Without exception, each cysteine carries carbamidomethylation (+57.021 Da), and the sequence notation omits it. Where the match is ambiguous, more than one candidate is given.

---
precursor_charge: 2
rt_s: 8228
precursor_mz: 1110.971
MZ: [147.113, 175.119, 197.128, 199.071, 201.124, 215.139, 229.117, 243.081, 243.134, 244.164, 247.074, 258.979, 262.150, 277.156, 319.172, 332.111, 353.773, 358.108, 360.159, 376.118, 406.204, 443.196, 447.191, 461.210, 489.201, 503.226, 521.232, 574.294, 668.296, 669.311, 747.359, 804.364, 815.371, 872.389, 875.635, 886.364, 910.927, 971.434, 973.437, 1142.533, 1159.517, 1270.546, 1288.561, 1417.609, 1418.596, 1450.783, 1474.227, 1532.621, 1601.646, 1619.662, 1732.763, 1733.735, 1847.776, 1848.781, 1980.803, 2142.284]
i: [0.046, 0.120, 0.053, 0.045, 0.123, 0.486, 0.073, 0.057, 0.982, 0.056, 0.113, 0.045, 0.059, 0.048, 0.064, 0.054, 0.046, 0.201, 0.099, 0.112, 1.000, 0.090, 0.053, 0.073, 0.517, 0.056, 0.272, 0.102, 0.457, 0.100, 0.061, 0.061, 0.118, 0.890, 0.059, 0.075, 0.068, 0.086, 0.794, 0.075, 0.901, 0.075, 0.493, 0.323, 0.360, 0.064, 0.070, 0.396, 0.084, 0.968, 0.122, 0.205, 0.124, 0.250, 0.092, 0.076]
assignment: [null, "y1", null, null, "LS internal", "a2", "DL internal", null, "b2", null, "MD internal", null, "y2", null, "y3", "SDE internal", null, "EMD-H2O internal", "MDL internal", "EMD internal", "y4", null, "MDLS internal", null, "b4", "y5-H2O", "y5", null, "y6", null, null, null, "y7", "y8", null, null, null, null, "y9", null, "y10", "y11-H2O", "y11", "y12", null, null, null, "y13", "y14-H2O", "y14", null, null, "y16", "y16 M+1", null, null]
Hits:
1. LEMDLSDEEWTGFFDSGSR (secure)
Theoretical neutral mass: 2219.9317 Da | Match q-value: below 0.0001 | From protein: Uncharacterized protein (Bd0718, Q6MPX1) | Residues: 474-492 | Species: Bdellovibrio bacteriovorus | Order not shown by the fragments: L1-E2

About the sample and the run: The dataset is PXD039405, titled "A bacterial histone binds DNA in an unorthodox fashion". Whole cell extracts or sucrose-gradient fractions digested with LysC/trypsin (iST PreOmics kit); nano-LC C18 with DMSO/formic acid gradients; data-dependent positive mode on Q Exactive (HCD) or LTQ Orbitrap Velos (CID); MaxQuant label-free quantification. The sample: organism: Bdellovibrio bacteriovorus; material: cells; extract: whole cell extract; method: Q Exactive, HCD, 120 min gradient. Digestion enzyme: trypsin. The experiment used HCD for fragmentation.